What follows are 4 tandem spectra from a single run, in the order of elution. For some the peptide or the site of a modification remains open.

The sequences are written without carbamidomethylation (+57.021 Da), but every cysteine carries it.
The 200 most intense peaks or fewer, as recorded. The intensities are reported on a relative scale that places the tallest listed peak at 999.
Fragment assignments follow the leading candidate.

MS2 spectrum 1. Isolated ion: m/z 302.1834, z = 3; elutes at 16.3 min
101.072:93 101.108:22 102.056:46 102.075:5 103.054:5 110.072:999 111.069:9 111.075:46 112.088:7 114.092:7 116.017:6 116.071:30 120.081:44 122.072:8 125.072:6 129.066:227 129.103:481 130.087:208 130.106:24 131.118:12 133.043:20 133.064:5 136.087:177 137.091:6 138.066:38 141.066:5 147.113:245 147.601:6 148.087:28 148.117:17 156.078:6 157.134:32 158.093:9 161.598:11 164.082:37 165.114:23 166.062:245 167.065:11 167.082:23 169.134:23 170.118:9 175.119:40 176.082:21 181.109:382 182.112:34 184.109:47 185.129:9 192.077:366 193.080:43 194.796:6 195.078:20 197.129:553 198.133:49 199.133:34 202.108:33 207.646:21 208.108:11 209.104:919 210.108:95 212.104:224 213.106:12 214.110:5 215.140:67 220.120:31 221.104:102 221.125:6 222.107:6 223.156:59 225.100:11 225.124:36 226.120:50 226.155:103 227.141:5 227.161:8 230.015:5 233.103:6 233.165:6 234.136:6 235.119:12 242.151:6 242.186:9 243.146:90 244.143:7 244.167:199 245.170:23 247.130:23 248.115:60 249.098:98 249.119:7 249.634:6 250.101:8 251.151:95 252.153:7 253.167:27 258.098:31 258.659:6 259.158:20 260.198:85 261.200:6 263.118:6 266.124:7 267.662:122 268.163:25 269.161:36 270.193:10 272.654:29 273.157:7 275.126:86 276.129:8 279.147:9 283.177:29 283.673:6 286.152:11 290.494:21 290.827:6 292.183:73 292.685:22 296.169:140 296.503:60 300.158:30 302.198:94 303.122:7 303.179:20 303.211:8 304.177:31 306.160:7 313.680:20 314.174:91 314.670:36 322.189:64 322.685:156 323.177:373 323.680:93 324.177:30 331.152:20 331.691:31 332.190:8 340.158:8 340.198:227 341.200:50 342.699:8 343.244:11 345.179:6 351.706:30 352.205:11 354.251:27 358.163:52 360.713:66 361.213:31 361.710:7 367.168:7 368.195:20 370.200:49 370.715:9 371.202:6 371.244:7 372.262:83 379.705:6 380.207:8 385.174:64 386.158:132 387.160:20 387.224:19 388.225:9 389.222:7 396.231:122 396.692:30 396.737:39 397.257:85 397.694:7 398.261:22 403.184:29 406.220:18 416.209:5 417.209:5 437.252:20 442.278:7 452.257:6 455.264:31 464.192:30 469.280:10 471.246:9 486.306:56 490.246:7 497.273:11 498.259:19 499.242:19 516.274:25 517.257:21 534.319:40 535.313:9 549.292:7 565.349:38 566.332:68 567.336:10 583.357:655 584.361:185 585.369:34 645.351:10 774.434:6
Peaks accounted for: 147.113 y1 +K | 244.167 y2 +P | 372.262 y3 +K | 486.306 y4 +N | 583.357 y5 +P | 292.183 y5^2 | 360.713 y6^2 +H | 396.231 y7^2 +A | 185.129 b2 +LA | 322.189 b3 +H | 161.598 b3^2 | 129.103 y1-H2O | 130.087 y1-NH3 | 226.155 y2-H2O | 227.141 y2-NH3 | 354.251 y3-H2O | 469.280 y4-NH3 | 566.332 y5-NH3 | 283.673 y5-NH3^2 | 774.434 y7-NH3 | 304.177 b3-H2O | 370.715 b7-H2O^2 | 157.134 a2 | 340.198 int(PNK) | 437.252 int(PNKP) | 101.108 imm. K | 110.072 imm. H | 111.075 imm. H iso1 | 130.106 y1-H2O iso1 | 148.117 y1 iso1 | 227.161 y2-H2O iso1 | 245.170 y2 iso1 | 292.685 y5^2 iso1 | 341.200 int(PNK) iso1 | 361.213 y6^2 iso1 | 567.336 y5-NH3 iso1 | 584.361 y5 iso1 | 585.369 y5 iso2
Leading candidate: LAHPNKPK
Conf.: 0.99
PTMs: none; Calculated monoisotopic mass: 903.5290 Da; Precursor mass error: -0.7 ppm; Organism: Homo sapiens; Neutral mass: 903.528 Da

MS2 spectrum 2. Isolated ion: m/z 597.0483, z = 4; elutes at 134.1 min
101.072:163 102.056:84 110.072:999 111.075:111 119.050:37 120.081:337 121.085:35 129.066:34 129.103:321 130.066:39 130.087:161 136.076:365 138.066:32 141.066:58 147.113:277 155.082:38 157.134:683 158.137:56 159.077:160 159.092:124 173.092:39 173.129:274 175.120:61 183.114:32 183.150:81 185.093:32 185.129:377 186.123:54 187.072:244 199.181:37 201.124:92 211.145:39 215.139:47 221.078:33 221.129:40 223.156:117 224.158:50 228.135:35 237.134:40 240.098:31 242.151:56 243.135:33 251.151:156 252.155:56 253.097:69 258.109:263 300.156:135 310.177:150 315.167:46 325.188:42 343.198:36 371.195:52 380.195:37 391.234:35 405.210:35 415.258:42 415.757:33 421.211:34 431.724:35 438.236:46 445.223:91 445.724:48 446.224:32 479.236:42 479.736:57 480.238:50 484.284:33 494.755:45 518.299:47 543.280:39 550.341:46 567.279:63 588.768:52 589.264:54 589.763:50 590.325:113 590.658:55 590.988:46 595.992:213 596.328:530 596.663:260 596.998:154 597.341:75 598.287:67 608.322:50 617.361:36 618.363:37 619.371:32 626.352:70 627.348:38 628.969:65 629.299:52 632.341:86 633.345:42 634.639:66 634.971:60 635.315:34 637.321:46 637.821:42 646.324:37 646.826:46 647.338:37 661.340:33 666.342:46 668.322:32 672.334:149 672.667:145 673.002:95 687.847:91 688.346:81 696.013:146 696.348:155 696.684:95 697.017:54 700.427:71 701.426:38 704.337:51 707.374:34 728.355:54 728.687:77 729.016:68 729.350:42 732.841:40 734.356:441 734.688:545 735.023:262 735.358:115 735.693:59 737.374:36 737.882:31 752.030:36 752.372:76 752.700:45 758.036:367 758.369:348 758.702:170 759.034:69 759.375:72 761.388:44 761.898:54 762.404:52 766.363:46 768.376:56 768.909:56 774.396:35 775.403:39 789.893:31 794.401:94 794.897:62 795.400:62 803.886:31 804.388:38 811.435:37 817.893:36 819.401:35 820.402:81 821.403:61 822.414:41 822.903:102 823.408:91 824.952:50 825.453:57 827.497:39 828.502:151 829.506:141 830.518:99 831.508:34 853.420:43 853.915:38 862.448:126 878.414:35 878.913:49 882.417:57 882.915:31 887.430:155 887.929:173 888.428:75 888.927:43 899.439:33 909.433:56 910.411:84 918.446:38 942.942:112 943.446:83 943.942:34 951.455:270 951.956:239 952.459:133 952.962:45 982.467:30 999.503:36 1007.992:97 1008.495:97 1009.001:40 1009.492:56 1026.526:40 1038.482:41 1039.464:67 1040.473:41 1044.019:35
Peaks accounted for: 147.113 y1 +K | 310.177 y2 +Y | 438.236 y3 +Q | 567.279 y4 +E | 666.342 y5 +V | 794.401 y6 +Q | 909.433 y7 +D | 1038.482 y8 +E | 766.363 y12^2 | 822.903 y13^2 +L | 887.430 y14^2 +E | 951.455 y15^2 +Q | 634.639 y15^3 | 1007.992 y16^2 +L | 672.334 y16^3 | 696.013 y17^3 +A | 734.356 y18^3 +D | 758.036 y19^3 +A | 185.129 b2 +LA | 300.156 b3 +D | 371.195 b4 +A | 129.103 y1-H2O | 130.087 y1-NH3 | 421.211 y3-NH3 | 878.414 y14-H2O^2 | 878.913 y14-NH3^2 | 942.942 y15-NH3^2 | 157.134 a2 | 343.198 a4 | 159.077 int(AD-CO) | 187.072 int(AD) | 215.139 int(EL-CO) | 228.135 int(QV) | 240.098 int(QE-H2O) | 242.151 int(LQ) | 243.135 int(EL) | 258.109 int(QE) | 101.072 imm. Q | 102.056 imm. E | 110.072 imm. H | 136.076 imm. Y | 111.075 imm. H iso1 | 158.137 a2 iso1 | 634.971 y15^3 iso1 | 672.667 y16^3 iso1 | 673.002 y16^3 iso2 | 696.348 y17^3 iso1 | 696.684 y17^3 iso2 | 697.017 y17^3 iso3 | 734.688 y18^3 iso1 | 735.023 y18^3 iso2 | 735.358 y18^3 iso3 | 758.369 y19^3 iso1 | 758.702 y19^3 iso2 | 759.034 y19^3 iso3 | 795.400 y6 iso1 | 823.408 y13^2 iso1 | 887.929 y14^2 iso1 | 888.428 y14^2 iso2 | 888.927 y14^2 iso3 | 943.446 y15-NH3^2 iso1 | 943.942 y15-NH3^2 iso2 | 951.956 y15^2 iso1 | 952.459 y15^2 iso2 | 952.962 y15^2 iso3 | 1008.495 y16^2 iso1 | 1009.001 y16^2 iso2
Leading candidate: LADALQELRAQ(+0.98)HEDQVEQYK
Conf.: 0.70
Other candidates: LADALQELRAQHEDQ(+0.98)VEQYK (confidence 0.30)
Organism: Homo sapiens; Neutral mass: 2384.164 Da

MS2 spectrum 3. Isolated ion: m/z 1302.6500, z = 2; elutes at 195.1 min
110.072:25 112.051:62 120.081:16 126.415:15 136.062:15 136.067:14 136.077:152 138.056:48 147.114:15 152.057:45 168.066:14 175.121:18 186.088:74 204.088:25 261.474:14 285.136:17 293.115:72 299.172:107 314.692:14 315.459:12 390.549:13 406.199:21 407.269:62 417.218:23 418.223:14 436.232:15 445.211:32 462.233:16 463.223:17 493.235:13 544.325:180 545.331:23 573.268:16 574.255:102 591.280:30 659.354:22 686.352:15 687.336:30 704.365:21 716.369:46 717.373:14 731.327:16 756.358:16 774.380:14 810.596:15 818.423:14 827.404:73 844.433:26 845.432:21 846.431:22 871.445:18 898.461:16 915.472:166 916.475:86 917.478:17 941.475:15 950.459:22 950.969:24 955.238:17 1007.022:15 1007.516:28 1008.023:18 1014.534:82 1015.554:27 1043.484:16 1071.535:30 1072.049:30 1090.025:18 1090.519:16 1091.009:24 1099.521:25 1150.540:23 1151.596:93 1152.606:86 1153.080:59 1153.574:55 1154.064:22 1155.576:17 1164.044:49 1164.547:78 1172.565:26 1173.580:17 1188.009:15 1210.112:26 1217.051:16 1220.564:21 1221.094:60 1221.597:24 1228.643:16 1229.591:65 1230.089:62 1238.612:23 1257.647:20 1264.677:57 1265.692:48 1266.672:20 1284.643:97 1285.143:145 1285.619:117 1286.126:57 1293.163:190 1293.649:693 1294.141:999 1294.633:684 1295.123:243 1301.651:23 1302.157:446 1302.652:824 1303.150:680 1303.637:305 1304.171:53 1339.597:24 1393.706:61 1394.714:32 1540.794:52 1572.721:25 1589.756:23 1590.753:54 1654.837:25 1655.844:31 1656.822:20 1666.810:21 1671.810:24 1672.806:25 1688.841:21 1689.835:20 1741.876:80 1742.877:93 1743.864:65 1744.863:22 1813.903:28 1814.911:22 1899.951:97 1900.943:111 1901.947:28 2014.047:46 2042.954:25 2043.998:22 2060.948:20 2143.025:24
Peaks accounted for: 147.114 y1 +K | 407.269 y3 +FI | 544.325 y4 +H | 659.354 y5 +D | 716.369 y6 +G | 844.433 y7 +Q | 915.472 y8 +A | 1014.534 y9 +V | 1151.596 y10 +H | 1264.677 y11 +L | 1393.706 y12 +E | 1540.794 y13 +F | 1654.837 y14 +N | 1741.876 y15 +S | 871.445 y15^2 | 1899.951 y17 +SA | 950.459 y17^2 | 1007.022 y18^2 +L | 1071.535 y19^2 +E | 1153.080 y20^2 +Y | 186.088 b2 +QG | 299.172 b3 +L | 462.233 b4 +Y | 591.280 b5 +E | 704.365 b6 +L | 1339.597 b12 | 1589.756 b14 +LH | 1688.841 b15 +V | 1172.565 b21^2 | 827.404 y7-NH3 | 898.461 y8-NH3 | 941.475 y17-H2O^2 | 1229.591 y22-NH3^2 | 445.211 b4-NH3 | 573.268 b5-H2O | 574.255 b5-NH3 | 686.352 b6-H2O | 687.336 b6-NH3 | 774.380 b7-NH3 | 1572.721 b14-NH3 | 1671.810 b15-NH3 | 2042.954 b19-NH3 | 1090.025 b20-H2O^2 | 1164.044 b21-NH3^2 | 1220.564 b22-NH3^2 | 1293.163 precursor-H2O^2 | 1293.649 precursor-NH3^2 | 1302.157 precursor^2 | 285.136 int(HF) | 293.115 int(YE) | 406.199 int(LYE) | 436.232 int(HVAQ) | 463.223 int(GLYE) | 110.072 imm. H | 120.081 imm. F | 136.077 imm. Y | 545.331 y4 iso1 | 717.373 y6 iso1 | 845.432 y7 iso1 | 846.431 y7 iso2 | 916.475 y8 iso1 | 917.478 y8 iso2 | 1007.516 y18^2 iso1 | 1008.023 y18^2 iso2 | 1090.519 b20-H2O^2 iso1 | 1152.606 y10 iso1 | 1153.574 y20^2 iso1 | 1164.547 b21-NH3^2 iso1 | 1230.089 y22-NH3^2 iso1 | 1294.141 precursor-NH3^2 iso1 | 1294.633 precursor-NH3^2 iso2 | 1295.123 precursor-NH3^2 iso3 | 1302.652 precursor^2 iso1 | 1303.150 precursor^2 iso2 | 1394.714 y12 iso1 | 1590.753 b14 iso1 | 1655.844 y14 iso1 | 1672.806 b15-NH3 iso1 | 1689.835 b15 iso1 | 1742.877 y15 iso1 | 1900.943 y17 iso1 | 1901.947 y17 iso2
Leading candidate: QGLYELSASNFELHVAQGDHFIK isolated at M+1
Conf.: 0.90
PTMs: none; Calculated monoisotopic mass: 2602.2816 Da; Organism: Homo sapiens; Neutral mass: 2603.285 Da (M+1 peak)

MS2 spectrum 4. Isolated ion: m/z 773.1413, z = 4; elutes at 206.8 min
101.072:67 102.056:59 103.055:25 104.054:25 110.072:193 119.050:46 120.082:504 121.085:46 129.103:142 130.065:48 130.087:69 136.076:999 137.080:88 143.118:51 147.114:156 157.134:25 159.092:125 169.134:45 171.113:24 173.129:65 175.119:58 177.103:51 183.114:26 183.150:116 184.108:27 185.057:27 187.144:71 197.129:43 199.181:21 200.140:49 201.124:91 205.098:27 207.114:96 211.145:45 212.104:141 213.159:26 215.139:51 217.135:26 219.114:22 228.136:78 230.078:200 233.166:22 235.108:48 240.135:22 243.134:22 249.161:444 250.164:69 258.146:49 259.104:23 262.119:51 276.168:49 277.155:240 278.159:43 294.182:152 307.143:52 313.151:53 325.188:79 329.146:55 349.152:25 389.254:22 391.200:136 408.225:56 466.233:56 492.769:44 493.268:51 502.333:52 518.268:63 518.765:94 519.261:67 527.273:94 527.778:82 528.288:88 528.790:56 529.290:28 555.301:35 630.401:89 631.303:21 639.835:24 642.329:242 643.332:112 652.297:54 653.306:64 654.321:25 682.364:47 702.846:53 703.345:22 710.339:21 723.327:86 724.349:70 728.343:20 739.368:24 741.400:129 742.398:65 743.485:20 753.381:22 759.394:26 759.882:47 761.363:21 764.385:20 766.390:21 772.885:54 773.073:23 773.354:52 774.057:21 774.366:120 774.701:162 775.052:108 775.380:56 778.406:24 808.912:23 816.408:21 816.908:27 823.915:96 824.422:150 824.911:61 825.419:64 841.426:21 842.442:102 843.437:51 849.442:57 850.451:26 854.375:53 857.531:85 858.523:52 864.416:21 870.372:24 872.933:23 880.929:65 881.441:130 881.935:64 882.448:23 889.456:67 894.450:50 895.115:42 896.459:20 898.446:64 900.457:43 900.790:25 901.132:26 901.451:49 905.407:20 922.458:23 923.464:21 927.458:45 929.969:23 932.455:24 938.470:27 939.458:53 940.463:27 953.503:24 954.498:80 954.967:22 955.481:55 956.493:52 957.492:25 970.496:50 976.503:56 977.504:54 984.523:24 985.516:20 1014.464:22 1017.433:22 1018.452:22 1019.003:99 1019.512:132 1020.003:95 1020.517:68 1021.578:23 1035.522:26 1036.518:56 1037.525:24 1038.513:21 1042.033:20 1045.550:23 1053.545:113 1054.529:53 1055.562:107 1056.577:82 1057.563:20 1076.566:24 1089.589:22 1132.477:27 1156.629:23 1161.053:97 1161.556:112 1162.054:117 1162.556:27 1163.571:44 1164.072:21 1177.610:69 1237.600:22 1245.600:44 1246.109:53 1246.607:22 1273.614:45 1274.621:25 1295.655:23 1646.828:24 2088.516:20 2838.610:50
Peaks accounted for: 147.114 y1 +K | 294.182 y2 +F | 408.225 y3 +N | 555.301 y4 +F | 642.329 y5 +S | 741.400 y6 +V | 842.442 y7 +T | 1053.545 y9 +PN | 527.273 y9^2 | 1295.655 y11 +LE | 1076.566 y18^2 | 1163.571 y20^2 +SS | 900.457 y23^3 +PLY | 277.155 b2 +YL | 391.200 b3 +N | 938.470 b8 | 724.349 b12^2 | 954.498 b16^2 | 1019.003 b17^2 +E | 129.103 y1-H2O | 130.087 y1-NH3 | 313.151 y5-NH3^2 | 824.422 y7-H2O | 939.458 y8-NH3 | 1035.522 y9-H2O | 1036.518 y9-NH3 | 518.268 y9-H2O^2 | 518.765 y9-NH3^2 | 639.835 y11-NH3^2 | 1273.614 b11-H2O | 249.161 a2 | 173.129 int(TV-CO) | 183.114 int(TV-H2O) | 183.150 int(PL-CO) | 184.108 int(NP-CO) | 200.140 int(LN-CO) | 201.124 int(TV) | 207.114 int(SF-CO) | 211.145 int(PL) | 212.104 int(NP) | 213.159 int(VL) | 215.139 int(LE-CO) | 228.136 int(LN) | 235.108 int(SF) | 243.134 int(LE) | 262.119 int(FN) | 325.188 int(LNP) | 349.152 int(SFN) | 102.056 imm. E | 110.072 imm. H | 120.082 imm. F | 136.076 imm. Y | 121.085 imm. F iso1 | 137.080 imm. Y iso1 | 250.164 a2 iso1 | 278.159 b2 iso1 | 527.778 y9^2 iso1 | 643.332 y5 iso1 | 742.398 y6 iso1 | 825.419 y7-H2O iso1 | 900.790 y23^3 iso1 | 901.132 y23^3 iso2 | 940.463 y8-NH3 iso1 | 1019.512 b17^2 iso1 | 1037.525 y9-NH3 iso1 | 1164.072 y20^2 iso1 | 1274.621 b11-H2O iso1
Leading candidate: YLNPLYSSESHRFTVLEPNTVSFNFK
Conf.: 0.99
PTMs: none; Calculated monoisotopic mass: 3088.5294 Da; Precursor mass error: +2.2 ppm; Organism: Homo sapiens; Neutral mass: 3088.536 Da

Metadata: The sample derives from Homo sapiens. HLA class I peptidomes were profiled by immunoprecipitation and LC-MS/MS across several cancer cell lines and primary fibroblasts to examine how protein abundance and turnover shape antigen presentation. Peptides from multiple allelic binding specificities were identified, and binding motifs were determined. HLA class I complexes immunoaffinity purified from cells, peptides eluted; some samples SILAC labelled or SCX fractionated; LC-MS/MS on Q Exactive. Conditions of this sample: material: cells; extract: HLA class I bound peptides (immunoprecipitation); fraction: SCX fraction 3. Fragmentation method: HCD.